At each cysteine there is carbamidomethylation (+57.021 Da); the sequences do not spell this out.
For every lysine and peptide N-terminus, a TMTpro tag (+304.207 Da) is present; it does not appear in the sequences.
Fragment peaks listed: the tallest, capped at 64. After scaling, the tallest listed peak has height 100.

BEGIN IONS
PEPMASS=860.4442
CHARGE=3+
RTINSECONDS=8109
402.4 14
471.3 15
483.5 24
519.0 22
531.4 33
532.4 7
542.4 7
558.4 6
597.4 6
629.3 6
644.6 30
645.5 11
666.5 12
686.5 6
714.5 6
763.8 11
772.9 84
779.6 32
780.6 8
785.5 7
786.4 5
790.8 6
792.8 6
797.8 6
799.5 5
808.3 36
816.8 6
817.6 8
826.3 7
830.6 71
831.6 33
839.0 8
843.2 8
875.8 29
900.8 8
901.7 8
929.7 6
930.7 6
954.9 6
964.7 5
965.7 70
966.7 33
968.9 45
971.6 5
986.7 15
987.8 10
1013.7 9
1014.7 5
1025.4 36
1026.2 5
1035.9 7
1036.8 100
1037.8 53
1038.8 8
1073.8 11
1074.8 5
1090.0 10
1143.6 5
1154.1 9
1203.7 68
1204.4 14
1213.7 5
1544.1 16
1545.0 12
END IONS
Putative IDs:
1. TM[+15.9949]ILWAPDEESGVWLEQVR (high)
Chemical formula: C110[13C]7H180N26[15N]2O35S
Precursor mass error: +1.8 ppm
Share of listed intensity explained: 74%
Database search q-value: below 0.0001
Species: Homo sapiens
Order taken from the database: T1-L4, P7-E10, Q17-R19
Ion assignments: {"y3": 402.4, "y4": 531.4, "y5": 644.6, "y6": 830.6, "y7": 929.7, "y8": 986.7, "y9": 1073.8, "y13": 1544.1, "y13^2": 772.9, "y14^2": 808.3, "b4": 779.6, "b5": 965.7, "b5^2": 483.5, "b6": 1036.8, "b6^2": 519.0, "b11^2": 797.8, "b13^2": 875.8, "b14^2": 968.9, "b15^2": 1025.4, "b16^2": 1090.0, "b3 or y11^2": 666.5, "y4 isotope": 532.4, "y5 isotope": 645.5, "b4 isotope": 780.6, "y6 isotope": 831.6, "b5 isotope": 966.7, "y8 isotope": 987.8, "b6 isotope": 1037.8, "y9 isotope": 1074.8, "y13 isotope": 1545.0}

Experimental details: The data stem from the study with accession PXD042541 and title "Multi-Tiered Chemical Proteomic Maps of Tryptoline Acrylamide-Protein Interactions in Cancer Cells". organism=Homo sapiens. Enzyme used for proteolysis: trypsin. Fragmentation type: CID. Fragment masses are of low resolution, good to about 0.5 m/z.